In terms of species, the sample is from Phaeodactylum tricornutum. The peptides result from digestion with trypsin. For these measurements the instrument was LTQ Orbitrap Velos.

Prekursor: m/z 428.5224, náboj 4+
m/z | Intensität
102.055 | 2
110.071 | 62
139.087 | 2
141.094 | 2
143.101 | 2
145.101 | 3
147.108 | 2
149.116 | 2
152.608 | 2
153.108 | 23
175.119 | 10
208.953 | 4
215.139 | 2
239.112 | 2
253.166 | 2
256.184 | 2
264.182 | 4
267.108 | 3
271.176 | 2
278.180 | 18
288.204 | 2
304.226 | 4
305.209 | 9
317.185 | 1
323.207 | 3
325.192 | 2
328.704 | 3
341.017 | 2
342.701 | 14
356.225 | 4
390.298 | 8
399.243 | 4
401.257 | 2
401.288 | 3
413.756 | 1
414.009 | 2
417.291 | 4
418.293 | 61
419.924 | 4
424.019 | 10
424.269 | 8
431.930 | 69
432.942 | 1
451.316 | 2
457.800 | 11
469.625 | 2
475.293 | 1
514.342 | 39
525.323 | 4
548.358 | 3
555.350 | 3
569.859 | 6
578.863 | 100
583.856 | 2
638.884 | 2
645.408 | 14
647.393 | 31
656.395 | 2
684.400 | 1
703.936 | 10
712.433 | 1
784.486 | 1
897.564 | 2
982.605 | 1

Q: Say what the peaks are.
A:
175.12: y1 +R
288.20: y2 +L
401.29: y3 +L
548.36: y4 +F
645.41: y5 +P
323.21: y5^2
401.26: y6^2 +R
457.80: y7^2 +L
514.34: y8^2 +I
578.86: y9^2 +E
647.39: y10^2 +H
431.93: y10^3
418.29: b1 +(+304.21)-L
555.35: b2 +H
278.18: b2^2
684.40: b3 +E
342.70: b3^2
399.24: b4^2 +I
356.23: b6^3 +LR
712.43: b9^2 +PFL
475.29: b9^3
271.18: y2-17
784.49: y6-17
897.56: y7-17
569.86: y9-18^2
638.88: y10-17^2
525.32: b6-17^2
703.94: b9-17^2
390.30: a1
656.40: a3
424.02: precursor-18^4
424.27: precursor-17^4
239.11: internal-HE-28
267.11: internal-HE
102.06: imm E
110.07: imm H

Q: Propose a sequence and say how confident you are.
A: (+304.21)-LHEILRPFLLR [firm]

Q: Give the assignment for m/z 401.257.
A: The ion at m/z 401.257 is y6^2, corresponding to the last 6 residues (RPFLLR), charge 2+.